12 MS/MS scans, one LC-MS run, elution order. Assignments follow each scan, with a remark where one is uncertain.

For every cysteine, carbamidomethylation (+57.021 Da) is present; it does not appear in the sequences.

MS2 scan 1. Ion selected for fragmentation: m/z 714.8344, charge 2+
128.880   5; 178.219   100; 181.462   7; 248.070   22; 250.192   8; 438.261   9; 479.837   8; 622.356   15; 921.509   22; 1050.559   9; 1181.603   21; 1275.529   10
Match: SCMEGK(gg)SFLQK 0.90
Monoisotopic mass: 1427.6537 Da; Intensity explained: 38%
Fragment assignments: 622.356 [y5] | 921.509 [y7 +GK(gg)] | 1050.559 [y8 +E] | 1181.603 [y9 +M] | 248.070 [b2 +SC]

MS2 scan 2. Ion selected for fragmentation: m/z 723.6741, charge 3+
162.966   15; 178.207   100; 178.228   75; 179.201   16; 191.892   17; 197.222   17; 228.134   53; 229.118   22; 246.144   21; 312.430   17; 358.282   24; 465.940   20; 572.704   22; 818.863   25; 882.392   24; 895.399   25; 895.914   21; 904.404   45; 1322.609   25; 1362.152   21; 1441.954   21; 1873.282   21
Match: VEHQNK(gg)DEEVQGETSVQV 0.60; else something unlisted 0.40
Fragment assignments: 246.144 [y2 +QV] | 229.118 [b2 +VE] | 1322.609 [b10] | 818.863 [b13 2+ +QGE] | 228.134 [y2-H2O] | 904.404 [b15-NH3 2+]

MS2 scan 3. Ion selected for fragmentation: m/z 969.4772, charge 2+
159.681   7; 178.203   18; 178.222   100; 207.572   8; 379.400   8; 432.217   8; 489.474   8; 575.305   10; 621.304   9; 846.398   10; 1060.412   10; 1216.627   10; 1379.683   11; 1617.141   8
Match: VTTEQYQK(gg)AAEEVEAK 0.60; else something unlisted 0.40
Fragment assignments: 575.305 [y5] | 1216.627 [y10] | 1379.683 [y11 +Y]

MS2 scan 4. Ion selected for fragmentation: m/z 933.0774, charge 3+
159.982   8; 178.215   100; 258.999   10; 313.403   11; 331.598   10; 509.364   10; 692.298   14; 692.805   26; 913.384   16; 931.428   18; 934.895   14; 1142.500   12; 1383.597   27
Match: WSAEASGK(gg)PSPSDPGSGTATMMNSSSR 0.60; else something unlisted 0.40
Fragment assignments: 913.384 [y8] | 1142.500 [y11 +GTA] | 1383.597 [y14 +PGS] | 692.298 [y14 2+] | 931.428 [b8]

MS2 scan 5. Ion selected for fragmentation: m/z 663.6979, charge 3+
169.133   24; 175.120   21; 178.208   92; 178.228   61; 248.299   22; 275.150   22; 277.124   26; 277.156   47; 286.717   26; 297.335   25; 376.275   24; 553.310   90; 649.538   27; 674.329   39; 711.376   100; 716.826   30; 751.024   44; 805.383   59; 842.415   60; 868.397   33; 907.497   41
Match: ILQEK(gg)LDQPVSAPPSPR 0.90
Monoisotopic mass: 1988.0691 Da; Intensity explained: 33%
Fragment assignments: 175.120 [y1 +R] | 553.310 [y5] | 277.156 [y5 2+] | 711.376 [y7 +SA] | 907.497 [y9 +PV]

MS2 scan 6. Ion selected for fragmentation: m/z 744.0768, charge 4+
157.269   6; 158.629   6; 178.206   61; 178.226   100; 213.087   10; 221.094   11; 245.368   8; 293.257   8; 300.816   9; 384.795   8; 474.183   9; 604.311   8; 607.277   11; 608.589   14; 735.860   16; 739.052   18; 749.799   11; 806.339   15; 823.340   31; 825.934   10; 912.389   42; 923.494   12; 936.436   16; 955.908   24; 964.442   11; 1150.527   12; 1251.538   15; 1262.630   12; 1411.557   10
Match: YGISGEK(gg)DVSPDLSCADEISECYHK 0.90
Monoisotopic mass: 2972.2804 Da; Intensity explained: 44%
Fragment assignments: 823.340 [y6] | 936.436 [y7 +I] | 1251.538 [y10 +ADE] | 1411.557 [y11 +C] | 749.799 [y12 2+ +S] | 806.339 [y13 2+ +L] | 912.389 [y15 2+ +PD] | 608.589 [y15 3+] | 955.908 [y16 2+ +S] | 221.094 [b2 +YG] | 607.277 [b6] | 964.442 [b8 +K(gg)D] | 1150.527 [b10 +VS] | 213.087 [internal PD]

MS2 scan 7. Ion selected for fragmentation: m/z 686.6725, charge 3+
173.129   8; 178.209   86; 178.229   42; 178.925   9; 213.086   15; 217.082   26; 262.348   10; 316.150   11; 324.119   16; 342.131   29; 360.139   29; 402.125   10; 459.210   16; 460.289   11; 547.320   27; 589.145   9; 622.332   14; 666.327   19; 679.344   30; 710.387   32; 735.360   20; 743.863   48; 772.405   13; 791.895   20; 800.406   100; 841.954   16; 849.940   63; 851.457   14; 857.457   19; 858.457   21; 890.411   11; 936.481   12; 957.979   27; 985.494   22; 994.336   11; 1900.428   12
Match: (ac)-TSEVIEDEKQFYSK(gg)AK 0.55; else (ac)-TSEVIEDEKQFYSKAK(gg) 0.40
These differ only in where the modification sits.
Fragment assignments for the first candidate: 460.289 [y3 +K(gg)AK] | 547.320 [y4 +S] | 710.387 [y5 +Y] | 857.457 [y6 +F] | 679.344 [y10 2+] | 743.863 [y11 2+ +E] | 800.406 [y12 2+ +I] | 849.940 [y13 2+ +V] | 957.979 [y15 2+ +SE] | 360.139 [b3 +(ac)-TSE] | 459.210 [b4 +V] | 791.895 [y12-NH3 2+] | 213.086 [b2-H2O] | 342.131 [b3-H2O] | 217.082 [internal SE] | 316.150 [internal SEV]

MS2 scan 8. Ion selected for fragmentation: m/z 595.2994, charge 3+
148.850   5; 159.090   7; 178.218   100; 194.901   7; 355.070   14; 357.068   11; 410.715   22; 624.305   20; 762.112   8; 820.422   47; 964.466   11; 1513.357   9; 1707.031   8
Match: STK(gg)EGFSIPVSADGFK 0.60; else something unlisted 0.40
Fragment assignments: 624.305 [y6] | 820.422 [y8 +PV] | 410.715 [y8 2+] | 964.466 [b8]

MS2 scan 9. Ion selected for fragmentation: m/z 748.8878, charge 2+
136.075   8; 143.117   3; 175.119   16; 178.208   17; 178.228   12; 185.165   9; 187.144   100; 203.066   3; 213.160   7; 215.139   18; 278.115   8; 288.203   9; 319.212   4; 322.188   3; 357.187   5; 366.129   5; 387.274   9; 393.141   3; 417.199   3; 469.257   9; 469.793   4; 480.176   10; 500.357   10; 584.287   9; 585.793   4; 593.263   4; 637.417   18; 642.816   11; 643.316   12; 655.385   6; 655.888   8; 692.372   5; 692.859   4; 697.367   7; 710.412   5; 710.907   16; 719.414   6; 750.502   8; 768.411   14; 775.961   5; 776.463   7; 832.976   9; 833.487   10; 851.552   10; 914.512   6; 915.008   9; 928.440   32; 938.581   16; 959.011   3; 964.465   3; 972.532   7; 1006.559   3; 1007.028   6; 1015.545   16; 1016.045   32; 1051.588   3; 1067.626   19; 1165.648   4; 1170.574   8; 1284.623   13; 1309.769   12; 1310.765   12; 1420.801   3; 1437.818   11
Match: LVNK(gg)CALDFFR 0.99
Monoisotopic mass: 1495.7606 Da; Intensity explained: 23%
Fragment assignments: 175.119 [y1 +R] | 322.188 [y2 +F] | 469.257 [y3 +F] | 584.287 [y4 +D] | 697.367 [y5 +L] | 768.411 [y6 +A] | 928.440 [y7 +C] | 1170.574 [y8 +K(gg)] | 585.793 [y8 2+] | 1284.623 [y9 +N] | 642.816 [y9 2+] | 213.160 [b2 +LV] | 185.165 [a2] | 643.316 [y9 2+ isotope]

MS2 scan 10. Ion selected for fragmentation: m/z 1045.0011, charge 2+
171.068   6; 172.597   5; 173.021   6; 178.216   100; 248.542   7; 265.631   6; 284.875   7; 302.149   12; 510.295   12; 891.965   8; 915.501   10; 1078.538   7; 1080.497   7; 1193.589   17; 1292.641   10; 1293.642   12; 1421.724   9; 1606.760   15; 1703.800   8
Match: ATFYGEQVDYYK(gg)SYIK 0.90
Monoisotopic mass: 2087.9840 Da; Intensity explained: 36%
Fragment assignments: 510.295 [y4] | 915.501 [y6 +YK(gg)] | 1078.538 [y7 +Y] | 1193.589 [y8 +D] | 1292.641 [y9 +V] | 1606.760 [y12 +GEQ] | 302.149 [b3-H2O] | 1293.642 [y9 isotope]

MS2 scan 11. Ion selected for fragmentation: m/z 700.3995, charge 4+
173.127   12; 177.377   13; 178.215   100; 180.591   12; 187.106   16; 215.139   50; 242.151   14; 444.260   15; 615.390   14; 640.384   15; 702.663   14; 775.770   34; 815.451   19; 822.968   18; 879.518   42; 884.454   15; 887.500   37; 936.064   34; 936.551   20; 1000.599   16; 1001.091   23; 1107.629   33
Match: ELTLQDVELLK(gg)VGHVGPLQIGQAVK 0.80; else ELTLQDVELLKVGHVGPLQIGQAVK(gg) 0.05
These differ only in where the modification sits.
Fragment assignments for the first candidate: 615.390 [y6] | 822.968 [y15 2+] | 879.518 [y16 2+ +L] | 936.064 [y17 2+ +L] | 1000.599 [y18 2+ +E] | 1107.629 [y20 2+ +DV] | 936.551 [y9-NH3] | 215.139 [a2]

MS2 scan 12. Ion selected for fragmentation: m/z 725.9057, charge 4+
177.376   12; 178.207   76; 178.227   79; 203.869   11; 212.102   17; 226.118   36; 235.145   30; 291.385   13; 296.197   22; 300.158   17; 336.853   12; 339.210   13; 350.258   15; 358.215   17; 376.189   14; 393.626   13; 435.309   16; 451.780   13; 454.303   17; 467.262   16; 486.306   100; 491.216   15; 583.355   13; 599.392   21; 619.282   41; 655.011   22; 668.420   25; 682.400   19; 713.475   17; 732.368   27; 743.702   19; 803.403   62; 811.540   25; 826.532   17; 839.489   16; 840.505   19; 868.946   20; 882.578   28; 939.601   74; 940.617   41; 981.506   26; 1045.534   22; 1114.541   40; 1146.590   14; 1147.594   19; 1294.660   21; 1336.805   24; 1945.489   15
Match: VGIALKPFLPQLQTTFTK(gg)ALQDSNR 0.90
Monoisotopic mass: 2899.5920 Da; Intensity explained: 40%
Fragment assignments: 376.189 [y3 +SNR] | 491.216 [y4 +D] | 619.282 [y5 +Q] | 732.368 [y6 +L] | 803.403 [y7 +A] | 1045.534 [y8 +K(gg)] | 1146.590 [y9 +T] | 868.946 [y14 2+] | 981.506 [y16 2+ +PQ] | 454.303 [b5] | 826.532 [b8 +KPF] | 939.601 [b9 +L] | 358.215 [internal PFL] | 467.262 [internal PQLQ] | 486.306 [internal LKPF] | 1147.594 [y9 isotope]

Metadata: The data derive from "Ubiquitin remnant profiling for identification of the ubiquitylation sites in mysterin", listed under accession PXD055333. The sample originates from Homo sapiens. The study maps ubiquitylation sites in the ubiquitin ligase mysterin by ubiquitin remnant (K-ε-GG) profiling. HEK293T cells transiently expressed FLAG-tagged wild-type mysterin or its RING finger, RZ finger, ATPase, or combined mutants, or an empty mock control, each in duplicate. Recorded for this sample: strain: HEK293T; material: cells; extract: K-ε-GG ubiquitin remnant peptide enrichment. Enzymatic digestion was performed using trypsin. Instrument = Orbitrap Fusion Lumos; fragmentation = HCD.